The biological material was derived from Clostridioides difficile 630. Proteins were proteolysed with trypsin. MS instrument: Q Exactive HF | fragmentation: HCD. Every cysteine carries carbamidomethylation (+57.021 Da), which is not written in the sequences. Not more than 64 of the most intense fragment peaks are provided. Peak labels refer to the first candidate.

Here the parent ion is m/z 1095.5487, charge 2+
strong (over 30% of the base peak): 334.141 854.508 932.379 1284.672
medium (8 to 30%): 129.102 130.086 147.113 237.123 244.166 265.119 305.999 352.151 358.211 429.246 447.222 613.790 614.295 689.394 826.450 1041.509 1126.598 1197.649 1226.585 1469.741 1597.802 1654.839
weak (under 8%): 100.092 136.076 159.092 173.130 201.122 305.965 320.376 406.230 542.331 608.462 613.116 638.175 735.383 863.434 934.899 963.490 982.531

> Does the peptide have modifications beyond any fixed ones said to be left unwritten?
Nope.

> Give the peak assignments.
147.113 → y_1
244.166 → y_2
358.211 → y_3
429.246 → y_4
542.331 → y_5
689.394 → y_6
826.450 → y_7
982.531 → y_9
1126.598 → y_11
1197.649 → y_12
1284.672 → y_13
1469.741 → y_15
735.383 → y_15++
1597.802 → y_17
1654.839 → y_18
863.434 → y_19++
963.490 → y_21++
265.119 → b_2
352.151 → b_3
129.102 → y_1-H2O
130.086 → y_1-NH3
334.141 → b_3-H2O
447.222 → b_4-H2O
237.123 → a_2
173.130 → int. SI-CO
201.122 → int. SI
136.076 → Imm-Y

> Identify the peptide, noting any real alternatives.
  TYSIAGGAGQSAGSGVHFIANPK 99%